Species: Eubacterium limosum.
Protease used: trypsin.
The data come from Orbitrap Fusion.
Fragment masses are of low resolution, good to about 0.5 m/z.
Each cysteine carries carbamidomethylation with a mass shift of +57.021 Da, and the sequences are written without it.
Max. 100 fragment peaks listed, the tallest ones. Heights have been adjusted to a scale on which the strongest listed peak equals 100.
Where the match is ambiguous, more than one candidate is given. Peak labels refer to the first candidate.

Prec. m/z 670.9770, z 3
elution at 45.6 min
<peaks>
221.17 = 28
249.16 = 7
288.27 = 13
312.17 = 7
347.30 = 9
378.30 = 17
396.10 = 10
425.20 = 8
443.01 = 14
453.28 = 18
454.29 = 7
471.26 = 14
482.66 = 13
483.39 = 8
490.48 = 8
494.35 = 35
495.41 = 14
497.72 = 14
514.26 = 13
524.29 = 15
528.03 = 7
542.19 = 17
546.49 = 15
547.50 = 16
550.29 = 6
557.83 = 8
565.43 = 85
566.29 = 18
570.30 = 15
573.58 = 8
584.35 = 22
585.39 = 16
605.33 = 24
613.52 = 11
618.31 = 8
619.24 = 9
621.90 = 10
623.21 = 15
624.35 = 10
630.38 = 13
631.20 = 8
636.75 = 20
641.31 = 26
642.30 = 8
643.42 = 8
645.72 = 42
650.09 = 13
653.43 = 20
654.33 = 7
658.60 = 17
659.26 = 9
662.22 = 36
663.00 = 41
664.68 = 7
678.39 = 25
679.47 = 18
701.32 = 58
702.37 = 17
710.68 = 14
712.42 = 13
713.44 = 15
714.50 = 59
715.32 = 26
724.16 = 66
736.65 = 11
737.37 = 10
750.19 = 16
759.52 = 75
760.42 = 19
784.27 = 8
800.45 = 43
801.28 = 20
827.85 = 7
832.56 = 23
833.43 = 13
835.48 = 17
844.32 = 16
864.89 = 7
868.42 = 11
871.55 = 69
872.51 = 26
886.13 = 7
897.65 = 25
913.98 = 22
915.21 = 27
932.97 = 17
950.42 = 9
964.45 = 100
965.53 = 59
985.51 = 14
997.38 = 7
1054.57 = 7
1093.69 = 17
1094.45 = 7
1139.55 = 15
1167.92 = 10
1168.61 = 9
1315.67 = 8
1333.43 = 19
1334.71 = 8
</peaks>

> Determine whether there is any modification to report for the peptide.
No, none.

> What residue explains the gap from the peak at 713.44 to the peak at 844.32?
The step is 130.88; methionine (M) has residue mass 131.04 and matches it.

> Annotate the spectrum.
347.30 -> y3 | 494.35 -> y4 | 565.43 -> y5 | 678.39 -> y6 | 490.48 -> y9 2+ | 650.09 -> y12 2+ | 714.50 -> y13 2+ | 913.98 -> y17 2+ | 471.26 -> b5 | 713.44 -> b7 | 844.32 -> b8 | 724.16 -> b14 2+ | 759.52 -> b15 2+ | 897.65 -> b17 2+ | 932.97 -> b18 2+ | 453.28 -> b5-H2O | 584.35 -> b6 or y11 2+ | 495.41 -> y4 iso1 | 566.29 -> y5 iso1

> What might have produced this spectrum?
AINDGLEMGMDDAIAFEAK [very strong]

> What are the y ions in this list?
y3, y4, y5, y6, y9, y12, y13 and y17.